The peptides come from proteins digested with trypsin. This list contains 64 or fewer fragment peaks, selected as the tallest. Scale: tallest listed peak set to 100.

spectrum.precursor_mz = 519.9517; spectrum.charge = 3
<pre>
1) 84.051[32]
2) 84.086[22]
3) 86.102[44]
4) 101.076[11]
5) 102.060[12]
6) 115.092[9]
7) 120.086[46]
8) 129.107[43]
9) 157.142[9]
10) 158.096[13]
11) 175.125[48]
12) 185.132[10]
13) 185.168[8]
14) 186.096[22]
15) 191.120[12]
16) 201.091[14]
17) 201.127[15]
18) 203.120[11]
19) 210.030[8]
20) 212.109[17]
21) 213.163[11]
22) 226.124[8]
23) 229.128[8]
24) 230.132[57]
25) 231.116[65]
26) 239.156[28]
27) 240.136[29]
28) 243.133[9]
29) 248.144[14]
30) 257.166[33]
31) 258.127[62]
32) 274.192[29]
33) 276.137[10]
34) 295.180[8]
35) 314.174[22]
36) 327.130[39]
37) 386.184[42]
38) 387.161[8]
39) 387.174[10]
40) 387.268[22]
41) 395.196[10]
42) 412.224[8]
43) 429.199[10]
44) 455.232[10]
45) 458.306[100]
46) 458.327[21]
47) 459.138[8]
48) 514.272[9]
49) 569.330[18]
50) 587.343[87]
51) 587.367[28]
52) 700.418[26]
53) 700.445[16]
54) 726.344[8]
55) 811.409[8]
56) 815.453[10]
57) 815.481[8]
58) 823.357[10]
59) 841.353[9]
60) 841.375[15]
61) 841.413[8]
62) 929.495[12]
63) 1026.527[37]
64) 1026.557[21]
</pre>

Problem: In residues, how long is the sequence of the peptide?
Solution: The peptide has 13 residues.

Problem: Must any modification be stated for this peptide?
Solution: No, none to report.

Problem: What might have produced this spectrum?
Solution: QFQKPNDLEAIVR, 99%

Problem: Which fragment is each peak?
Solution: 175.13: y1 | 274.19: y2 | 387.27: y3 | 458.31: y4 | 587.34: y5 | 700.45: y6 | 815.45: y7 | 929.50: y8 | 1026.56: y9 | 276.14: b2 | 158.10: y1-NH3 | 257.17: y2-NH3 | 569.33: y5-H2O | 258.13: b2-H2O | 386.18: b3-H2O | 387.16: b3-NH3 | 726.34: b6-NH3 | 841.38: b7-NH3 | 248.14: a2 | 514.27: prec-NH3^3+ | 185.13: int(AI) | 185.17: int(IV-CO) | 213.16: int(IV) | 243.13: int(LE) | 314.17: int(LEA) | 327.13: int(PND) | 429.20: int(DLEA)

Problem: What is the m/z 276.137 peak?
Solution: That's b2 at m/z 276.137, in other words the first 2 residues (QF), charge 1+.